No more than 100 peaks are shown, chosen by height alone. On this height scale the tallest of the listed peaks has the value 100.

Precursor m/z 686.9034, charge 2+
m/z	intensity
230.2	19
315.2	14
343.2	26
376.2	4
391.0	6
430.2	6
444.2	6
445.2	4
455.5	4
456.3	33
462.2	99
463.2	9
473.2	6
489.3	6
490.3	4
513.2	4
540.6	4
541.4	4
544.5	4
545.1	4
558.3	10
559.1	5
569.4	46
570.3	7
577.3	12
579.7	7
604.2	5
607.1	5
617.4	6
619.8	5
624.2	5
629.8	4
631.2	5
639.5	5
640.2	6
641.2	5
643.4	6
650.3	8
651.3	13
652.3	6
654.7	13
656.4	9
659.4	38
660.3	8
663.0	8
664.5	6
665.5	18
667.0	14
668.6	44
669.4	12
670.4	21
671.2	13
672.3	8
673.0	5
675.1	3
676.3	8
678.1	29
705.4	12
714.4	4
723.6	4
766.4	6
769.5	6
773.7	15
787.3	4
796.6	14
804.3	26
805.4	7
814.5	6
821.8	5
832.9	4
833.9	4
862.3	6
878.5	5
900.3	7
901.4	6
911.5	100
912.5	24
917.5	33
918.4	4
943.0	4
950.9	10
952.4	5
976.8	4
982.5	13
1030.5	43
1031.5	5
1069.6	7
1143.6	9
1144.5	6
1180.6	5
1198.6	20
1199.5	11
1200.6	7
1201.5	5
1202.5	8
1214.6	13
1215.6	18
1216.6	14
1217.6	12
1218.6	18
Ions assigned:
* 462.2 = y4
* 577.3 = y5 +D
* 705.4 = y6 +Q
* 804.3 = y7 +V
* 917.5 = y8 +L
* 1030.5 = y9 +L
* 343.2 = b1 +[TMT6plex]-L
* 456.3 = b2 +L
* 569.4 = b3 +L
* 668.6 = b4 +V
* 796.6 = b5 +Q
* 911.5 = b6 +D
* 982.5 = b7 +A
* 1069.6 = b8 +S
* 1198.6 = b9 +E
* 444.2 = y4-H2O
* 787.3 = y7-NH3
* 1180.6 = b9-H2O
* 315.2 = a1
* 678.1 = precursor-H2O 2+
* 463.2 = y4 isotope
* 570.3 = b3 isotope
* 669.4 = b4 isotope
* 805.4 = y7 isotope
* 912.5 = b6 isotope
* 918.4 = y8 isotope
* 1031.5 = y9 isotope
* 1199.5 = b9 isotope
What it could be:
1. [TMT6plex]-LLLVQDASER - high
Mods: a TMT 6/10/11-plex tag on the N-terminus; Monoisotopic mass: 1371.7925 Da; Precursor error: -0.2 ppm; Bonds covered: 9 of 9; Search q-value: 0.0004; From protein: STARD3 N-terminal-like protein (Stard3nl, Q9DCI3); Protein positions: 186-195; Taxon: Mus musculus

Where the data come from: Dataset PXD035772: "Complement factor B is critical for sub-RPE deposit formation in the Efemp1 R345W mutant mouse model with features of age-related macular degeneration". Sample: Mus musculus. Digestion was done with trypsin. Fragmentation: CID; instrument: Orbitrap Fusion Lumos. Fragment masses are of low resolution, good to about 0.5 m/z.